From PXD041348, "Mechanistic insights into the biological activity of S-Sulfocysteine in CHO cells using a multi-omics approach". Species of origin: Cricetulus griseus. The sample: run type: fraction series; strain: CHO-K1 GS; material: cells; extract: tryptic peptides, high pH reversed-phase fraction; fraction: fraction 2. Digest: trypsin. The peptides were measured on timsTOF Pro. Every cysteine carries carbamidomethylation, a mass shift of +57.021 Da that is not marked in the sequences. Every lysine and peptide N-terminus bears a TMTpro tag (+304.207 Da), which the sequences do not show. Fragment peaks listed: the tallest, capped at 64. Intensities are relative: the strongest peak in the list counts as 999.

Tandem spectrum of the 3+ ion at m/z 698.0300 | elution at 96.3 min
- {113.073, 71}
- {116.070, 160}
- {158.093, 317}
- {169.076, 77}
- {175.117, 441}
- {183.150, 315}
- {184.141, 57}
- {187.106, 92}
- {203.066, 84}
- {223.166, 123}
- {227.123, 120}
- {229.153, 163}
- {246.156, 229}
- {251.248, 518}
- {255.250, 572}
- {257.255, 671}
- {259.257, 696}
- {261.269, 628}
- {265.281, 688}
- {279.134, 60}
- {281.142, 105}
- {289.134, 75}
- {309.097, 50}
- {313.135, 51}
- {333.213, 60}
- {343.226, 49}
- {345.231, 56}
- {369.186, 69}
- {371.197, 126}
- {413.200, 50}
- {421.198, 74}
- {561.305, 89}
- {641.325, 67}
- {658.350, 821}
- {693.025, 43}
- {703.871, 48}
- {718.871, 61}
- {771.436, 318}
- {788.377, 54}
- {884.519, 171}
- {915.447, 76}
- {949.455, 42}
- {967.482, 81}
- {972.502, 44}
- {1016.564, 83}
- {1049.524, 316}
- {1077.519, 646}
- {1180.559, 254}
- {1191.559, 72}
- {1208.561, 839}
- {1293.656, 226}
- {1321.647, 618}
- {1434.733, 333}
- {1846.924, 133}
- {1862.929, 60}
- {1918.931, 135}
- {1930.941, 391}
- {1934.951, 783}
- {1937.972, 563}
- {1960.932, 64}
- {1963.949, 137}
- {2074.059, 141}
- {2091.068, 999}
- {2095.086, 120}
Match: RDDNSGQMLLPLSDAR
Match probability: 99%
Modifications: only the fixed ones; Elemental formula: C80[13C]7H147N25[15N]2O30S; Monoisotopic mass: 2091.0703 Da; Precursor error: -1.0 ppm; Bond coverage: 8 of 15; Residues the ladder does not order: R1-G6, L12-D14
Annotated peaks:
158.093 → y1-17
175.117 → y1
246.156 → y2
413.200 → internal PLSD
561.305 → y5
641.325 → y6-17
658.350 → y6
771.436 → y7
788.377 → b4-17
884.519 → y8
915.447 → b14-17^2+
949.455 → b6
1049.524 → a7
1077.519 → b7
1208.561 → b8
1293.656 → a9
1321.647 → b9
1434.733 → b10
1846.924 → b14